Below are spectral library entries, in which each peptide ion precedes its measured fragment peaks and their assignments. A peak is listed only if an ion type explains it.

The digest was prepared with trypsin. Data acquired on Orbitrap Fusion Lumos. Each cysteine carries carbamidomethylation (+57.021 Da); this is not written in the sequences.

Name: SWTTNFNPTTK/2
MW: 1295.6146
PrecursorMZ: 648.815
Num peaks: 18
120.081 106 imm. F
129.102 371 y1-H2O
130.086 191 y1-NH3
147.113 234 y1
212.103 144 internal NP
216.099 92 internal TN
246.125 960 a2
248.161 205 y2
274.120 641 b2
376.162 89 internal NFN
414.200 101 internal NPTT
428.252 121 y4-H2O
446.263 999 y4
560.306 246 y5
707.371 261 y6
821.421 307 y7
922.472 469 y8
1023.515 854 y9
Estimated confidence: 99%

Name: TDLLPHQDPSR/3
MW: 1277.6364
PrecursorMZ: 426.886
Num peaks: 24
175.119 225 y1
185.092 32 internal PS
189.087 107 a2
201.123 137 internal DL-CO
207.123 44 internal PH-CO
217.082 120 b2
229.119 99 internal DL
235.119 238 internal PH
266.124 29 internal HQ
341.193 24 y3-H2O
342.179 36 y3-NH3
359.204 707 y3
363.179 26 internal PHQ
381.152 81 internal HQD
410.197 30 y7-NH3++
474.230 84 y4
478.206 138 internal PHQD
584.276 20 y5-H2O
585.264 39 y5-NH3
602.291 445 y5
739.345 853 y6
819.378 31 y7-NH3
836.398 999 y7
949.473 23 y8
Estimated confidence: 99%

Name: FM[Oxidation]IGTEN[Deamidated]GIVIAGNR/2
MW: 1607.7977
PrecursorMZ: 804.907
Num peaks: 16
175.119 198 y1
231.113 101 b2-CH4SO
295.111 358 b2
346.184 83 y3
408.192 76 b3
417.224 170 y4
530.306 195 y5
629.374 228 y6
631.309 85 b6-CH4SO
799.475 999 y8
914.501 466 y9
1043.546 244 y10
1144.590 139 y11
1183.604 108 y12-H2O
1201.606 674 y12
1314.698 591 y13
Estimated confidence: 99%

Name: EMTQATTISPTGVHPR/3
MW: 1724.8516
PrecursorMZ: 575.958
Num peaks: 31
167.082 59 internal SP-H2O
173.129 33 internal IS-CO
175.120 28 y1
185.093 105 internal SP
201.124 84 internal IS
230.115 115 internal TQ
233.097 119 a2
238.119 27 internal PTG-H2O
243.081 30 b2-H2O
256.130 62 internal PTG
261.091 42 b2
272.173 129 y2
298.176 26 internal ISP
301.152 37 internal TQA
344.129 66 b3-H2O
409.232 115 y3
472.190 44 b4-H2O
543.225 49 b5-H2O
565.322 190 y5
648.362 38 y6-H2O
666.370 247 y6
746.393 39 y7-NH3
763.425 999 y7
832.445 70 y8-H2O
833.438 27 y8-NH3
850.451 874 y8
963.535 152 y9
1046.574 33 y10-H2O
1064.585 96 y10
1165.636 67 y11
1236.668 52 y12
Estimated confidence: 99%